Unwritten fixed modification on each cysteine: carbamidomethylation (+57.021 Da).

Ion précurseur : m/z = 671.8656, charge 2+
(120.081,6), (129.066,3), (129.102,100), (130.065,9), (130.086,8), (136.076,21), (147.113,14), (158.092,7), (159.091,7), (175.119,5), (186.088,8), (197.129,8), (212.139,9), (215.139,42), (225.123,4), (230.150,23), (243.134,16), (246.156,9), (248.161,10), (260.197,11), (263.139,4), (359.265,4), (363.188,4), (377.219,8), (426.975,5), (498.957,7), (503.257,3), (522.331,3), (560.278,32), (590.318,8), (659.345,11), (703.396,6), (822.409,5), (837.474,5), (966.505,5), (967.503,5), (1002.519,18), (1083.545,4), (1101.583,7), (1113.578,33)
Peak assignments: 147.113 y1; 260.197 y2; 359.265 y3; 522.331 y4; 837.474 y7; 966.505 y8; 1113.578 y9; 230.150 b2; 377.219 b3; 1083.545 b9; 129.102 y1-H2O; 130.086 y1-NH3; 212.139 b2-H2O; 120.081 imm. F; 136.076 imm. Y; 967.503 y8 13C
Best candidate: TKFESEVYVLK - 0.99
Modified residues: none
Error: -1.0 ppm
Intensity explained: 52%
Cleavages seen: 7 of 10
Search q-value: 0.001
Taxon: Synechococcus elongatus
Measured neutral mass: 1341.717 Da
Peptide ends: one end was not made by the enzyme
Order taken from the database: T1-K2, S5-V7

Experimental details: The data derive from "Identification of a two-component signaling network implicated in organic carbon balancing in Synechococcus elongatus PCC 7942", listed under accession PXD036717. Sampled organism(s): Synechococcus elongatus PCC 7942 = FACHB-805. Conditions of this sample: strain: PCC 7942; material: cells; genotype: sucrose export strain (CscB-SPS); extract: streptavidin-enriched biotinylated proteins; comparison: RpaA-APEX2 bait versus parent strain without fusion. Proteolytic enzyme: trypsin. The mass spectrometer used for acquisition was Q Exactive. Peaks come from MaxQuant's processed lists, in which most multiply charged fragments are given as 1+.